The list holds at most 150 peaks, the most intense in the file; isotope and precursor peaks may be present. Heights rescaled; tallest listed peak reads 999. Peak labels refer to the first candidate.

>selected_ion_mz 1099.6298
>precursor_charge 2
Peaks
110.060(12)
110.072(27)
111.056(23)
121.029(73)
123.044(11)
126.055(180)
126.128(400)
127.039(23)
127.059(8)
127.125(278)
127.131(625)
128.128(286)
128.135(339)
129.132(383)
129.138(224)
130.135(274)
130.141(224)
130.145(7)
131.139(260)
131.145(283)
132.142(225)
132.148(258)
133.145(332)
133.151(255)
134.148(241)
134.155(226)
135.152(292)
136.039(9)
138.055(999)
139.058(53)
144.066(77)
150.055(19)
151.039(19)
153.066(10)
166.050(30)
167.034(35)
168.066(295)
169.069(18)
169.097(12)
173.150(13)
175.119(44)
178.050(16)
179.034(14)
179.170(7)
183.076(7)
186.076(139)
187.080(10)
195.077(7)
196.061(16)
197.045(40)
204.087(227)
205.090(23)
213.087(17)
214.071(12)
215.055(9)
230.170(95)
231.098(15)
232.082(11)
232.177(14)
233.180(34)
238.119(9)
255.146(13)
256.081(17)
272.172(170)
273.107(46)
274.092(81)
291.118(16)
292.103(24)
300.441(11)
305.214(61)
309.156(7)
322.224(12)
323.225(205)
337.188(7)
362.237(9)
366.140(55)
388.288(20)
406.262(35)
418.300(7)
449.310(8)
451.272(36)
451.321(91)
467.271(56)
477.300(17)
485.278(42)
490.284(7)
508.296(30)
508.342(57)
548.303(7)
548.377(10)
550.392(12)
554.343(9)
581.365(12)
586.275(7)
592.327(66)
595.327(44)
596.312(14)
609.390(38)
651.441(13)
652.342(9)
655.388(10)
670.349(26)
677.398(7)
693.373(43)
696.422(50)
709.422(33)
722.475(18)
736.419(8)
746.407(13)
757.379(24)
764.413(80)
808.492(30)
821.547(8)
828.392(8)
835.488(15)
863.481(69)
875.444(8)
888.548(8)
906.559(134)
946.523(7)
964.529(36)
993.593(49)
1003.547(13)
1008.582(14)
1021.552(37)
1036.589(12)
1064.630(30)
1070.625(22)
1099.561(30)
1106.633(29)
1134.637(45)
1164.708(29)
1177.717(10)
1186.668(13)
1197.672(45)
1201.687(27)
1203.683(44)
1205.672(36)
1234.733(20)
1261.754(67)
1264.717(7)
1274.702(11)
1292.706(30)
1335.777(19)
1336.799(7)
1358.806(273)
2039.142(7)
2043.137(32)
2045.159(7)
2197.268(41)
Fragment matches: 451.321 y1 +K[TMTpro], 508.342 y2 +G, 609.390 y3 +T, 696.422 y4 +S, 906.559 y6 +PL, 993.593 y7 +S, 1064.630 y8 +A, 1177.717 y9 +L, 1234.733 y10 +G, 1335.777 y11 +T, 406.262 b1 +[TMTpro]-T, 477.300 b2 +A, 592.327 b3 +D, 693.373 b4 +T, 764.413 b5 +A, 863.481 b6 +V, 964.529 b7 +T, 1021.552 b8 +G, 1134.637 b9 +L, 1205.672 b10 +A, 1292.706 b11 +S, 888.548 y6-H2O, 709.422 y12-NH3++, 746.407 b5-H2O, 946.523 b7-H2O, 1003.547 b8-H2O, 1274.702 b11-H2O, 449.310 a2, 736.419 a5, 835.488 a6, 1106.633 a9, 1264.717 a11, 305.214 whole tag, 126.128 reporter ion, 127.125 reporter ion, 127.131 reporter ion, 128.128 reporter ion, 128.135 reporter ion, 129.132 reporter ion, 129.138 reporter ion, 130.135 reporter ion, 130.141 reporter ion, 130.145 reporter ion, 131.139 reporter ion, 131.145 reporter ion, 132.142 reporter ion, 132.148 reporter ion, 133.145 reporter ion, 133.151 reporter ion, 134.148 reporter ion, 134.155 reporter ion, 135.152 reporter ion
Peptide matches: {"[TMTpro]-TADTAVTGLASPLSTGK[TMTpro]": "very high"}
Monoisotopic mass: 2197.2451 Da; Explained intensity: 59%; Organism: Homo sapiens; Residues the ladder does not order: P12-L13

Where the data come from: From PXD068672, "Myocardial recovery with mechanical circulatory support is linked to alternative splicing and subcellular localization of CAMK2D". The sample under study is from Homo sapiens. The study looks for molecular signatures of myocardial recovery after left ventricular assist device (LVAD) support in heart failure. Paired pre- and post-LVAD left ventricular samples from responders and non-responders, plus non-failing control hearts, were profiled by TMTpro quantitative proteomics and phosphoproteomics. Conditions of this sample: material: left ventricular myocardium. The protease here was trypsin. The spectra were recorded on Q Exactive HF-X. Charge deconvolution was applied to those fragments whose charge was readable.